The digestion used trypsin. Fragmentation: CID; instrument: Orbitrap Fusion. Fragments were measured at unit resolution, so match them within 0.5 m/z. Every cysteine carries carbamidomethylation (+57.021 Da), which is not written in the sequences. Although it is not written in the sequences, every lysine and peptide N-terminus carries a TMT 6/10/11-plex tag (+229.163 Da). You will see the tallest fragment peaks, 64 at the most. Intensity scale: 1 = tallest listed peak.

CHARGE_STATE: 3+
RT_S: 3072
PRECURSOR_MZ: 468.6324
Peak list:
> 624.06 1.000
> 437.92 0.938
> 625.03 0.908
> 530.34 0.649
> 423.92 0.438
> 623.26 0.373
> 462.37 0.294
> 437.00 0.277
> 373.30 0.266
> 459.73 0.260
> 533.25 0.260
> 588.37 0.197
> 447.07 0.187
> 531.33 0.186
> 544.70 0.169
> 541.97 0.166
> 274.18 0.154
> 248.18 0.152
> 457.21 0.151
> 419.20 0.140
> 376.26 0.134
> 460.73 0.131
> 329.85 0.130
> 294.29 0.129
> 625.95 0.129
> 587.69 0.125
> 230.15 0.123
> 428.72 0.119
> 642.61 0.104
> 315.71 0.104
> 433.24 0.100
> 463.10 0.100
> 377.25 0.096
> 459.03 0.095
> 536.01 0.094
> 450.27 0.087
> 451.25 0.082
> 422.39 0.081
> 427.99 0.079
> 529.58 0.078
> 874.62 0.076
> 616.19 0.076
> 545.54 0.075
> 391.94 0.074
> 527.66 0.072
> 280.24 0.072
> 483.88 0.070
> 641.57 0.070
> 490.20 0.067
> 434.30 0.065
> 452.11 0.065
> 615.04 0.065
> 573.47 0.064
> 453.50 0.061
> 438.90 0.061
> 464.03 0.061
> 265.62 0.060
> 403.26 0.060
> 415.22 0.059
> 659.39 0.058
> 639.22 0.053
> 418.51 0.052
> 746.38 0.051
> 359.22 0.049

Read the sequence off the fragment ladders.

Taking the precursor at m/z 468.6324 with its charge of 3+, we get a neutral mass of 1402.875 Da.

Series: y; read from: C-terminus; start: water plus a proton (19.018):
y1 376.26: +357.24 = K(+229.16)
y2 433.24: +56.98 = G
y3 530.34: +97.10 = P
y4 659.39: +129.05 = E
y5 746.38: +86.99 = S
MH+ - last y ion: 657.50 = a mass that would fit A + K(+229.16), after taking off the terminal +229.16

From these steps alone: <657.50>SEPGK.

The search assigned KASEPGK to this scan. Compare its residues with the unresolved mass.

Gap 657.50 -> [+229.1629]-K[+229.1629]A (657.458)
The whole peptide comes to 1402.875 Da, against 1402.875 measured.

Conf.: very high, 99%
Marked peaks: 294.29 -> b1 2+, 329.85 -> b2 2+, 359.22 -> y1-NH3, 373.30 -> b3 2+, 376.26 -> y1, 433.24 -> y2, 437.92 -> b4 2+, 530.34 -> y3, 531.33 -> y3 M+1, 659.39 -> y4, 746.38 -> y5, 874.62 -> b4